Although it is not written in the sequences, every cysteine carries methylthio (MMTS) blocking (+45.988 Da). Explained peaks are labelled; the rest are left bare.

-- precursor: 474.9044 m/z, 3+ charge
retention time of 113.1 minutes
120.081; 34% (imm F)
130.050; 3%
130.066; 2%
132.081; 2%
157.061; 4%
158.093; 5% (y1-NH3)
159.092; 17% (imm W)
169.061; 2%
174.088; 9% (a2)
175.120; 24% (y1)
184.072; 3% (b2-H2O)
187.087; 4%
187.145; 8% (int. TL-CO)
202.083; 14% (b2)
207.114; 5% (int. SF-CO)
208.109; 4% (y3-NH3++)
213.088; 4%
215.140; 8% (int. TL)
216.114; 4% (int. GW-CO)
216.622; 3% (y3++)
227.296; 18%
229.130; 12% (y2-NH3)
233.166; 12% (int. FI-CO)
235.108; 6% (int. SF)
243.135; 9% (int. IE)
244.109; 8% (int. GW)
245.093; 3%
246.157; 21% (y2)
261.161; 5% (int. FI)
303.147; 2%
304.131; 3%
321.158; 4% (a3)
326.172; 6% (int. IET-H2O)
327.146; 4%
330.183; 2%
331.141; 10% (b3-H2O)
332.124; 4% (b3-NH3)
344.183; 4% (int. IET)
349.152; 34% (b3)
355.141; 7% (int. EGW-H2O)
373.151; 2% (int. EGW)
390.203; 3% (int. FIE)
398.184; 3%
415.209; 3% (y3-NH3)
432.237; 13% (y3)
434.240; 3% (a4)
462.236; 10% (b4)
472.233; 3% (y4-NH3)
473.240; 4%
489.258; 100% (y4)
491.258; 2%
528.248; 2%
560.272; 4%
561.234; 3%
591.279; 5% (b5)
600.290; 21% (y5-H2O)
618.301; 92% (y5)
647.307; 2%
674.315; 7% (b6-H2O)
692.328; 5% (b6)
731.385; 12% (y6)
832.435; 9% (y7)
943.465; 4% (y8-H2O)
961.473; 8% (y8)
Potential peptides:
1. NSFIETLEGWAR - 0.99
Molecular formula: C64H95N17O20
Calculated monoisotopic mass: 1421.6939 Da
Explained intensity: 89%
Cleavages seen: 10 of 11
Measured neutral mass: 1421.691 Da
Residues whose order the peaks leave open: N1-S2

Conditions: Sample origin: Arabidopsis thaliana. Sample details: strain: Col-0; material: seedlings, 7-day-old; extract: streptavidin pull-down of biotinylated proteins, on-bead trypsin digest. Peptides were produced with trypsin as the protease. These are HCD spectra acquired on Orbitrap Exploris 480.